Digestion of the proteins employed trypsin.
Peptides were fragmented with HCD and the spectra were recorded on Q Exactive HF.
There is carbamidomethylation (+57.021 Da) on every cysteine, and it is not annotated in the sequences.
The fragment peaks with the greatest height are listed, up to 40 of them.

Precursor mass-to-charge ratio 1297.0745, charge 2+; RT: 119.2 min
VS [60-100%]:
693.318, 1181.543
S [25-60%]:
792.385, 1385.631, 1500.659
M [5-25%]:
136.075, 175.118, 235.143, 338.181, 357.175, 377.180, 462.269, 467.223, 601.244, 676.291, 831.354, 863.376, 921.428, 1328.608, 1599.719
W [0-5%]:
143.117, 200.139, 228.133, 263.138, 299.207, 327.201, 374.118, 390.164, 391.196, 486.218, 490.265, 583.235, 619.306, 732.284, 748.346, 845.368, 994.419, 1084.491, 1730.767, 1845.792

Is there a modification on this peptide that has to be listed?
The answer is no.

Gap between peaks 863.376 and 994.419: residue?
Difference 131.043, in line with methionine (M) (residue mass 131.040).

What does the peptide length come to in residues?
Residues: 22.

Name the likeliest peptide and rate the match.
  YVGGIEEDMVDGFPYEVPEEYR (prob. 0.99)

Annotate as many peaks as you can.
y5 693.318
y9 1181.543
y11 1385.631
y6 792.385
y12 1500.659
y2 338.181
Y immonium 136.075
a2 235.143
a5 462.269
y3 467.223
b4 377.180
y13 1599.719
y7 921.428
y1 175.118
y5-17 676.291
b8 863.376
y10 1328.608
GGIE internal 357.175
y8 1084.491
b2 263.138
GGI internal 228.133
EED internal 374.118
VGGI internal 327.201
y14 1730.767
PYE internal 390.164
b8-18 845.368
b5 490.265
b6 619.306
b9 994.419
b7 748.346
y15 1845.792

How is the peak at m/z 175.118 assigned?
Identity of m/z 175.118: y1 - the last residue (R), charge 1+.

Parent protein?
Peptidyl-prolyl cis-trans isomerase CYP38, chloroplastic (CYP38, Q9SSA5, Arabidopsis thaliana), residues 209 to 230 (shared; other genes: 1).

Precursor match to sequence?
Taking 1297.0756 as the calculated m/z, the error equals -0.8 ppm.

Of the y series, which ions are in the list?
y1, y2, y3, y5, y6, y7, y8, y9, y10, y11, y12, y13, y14 and y15.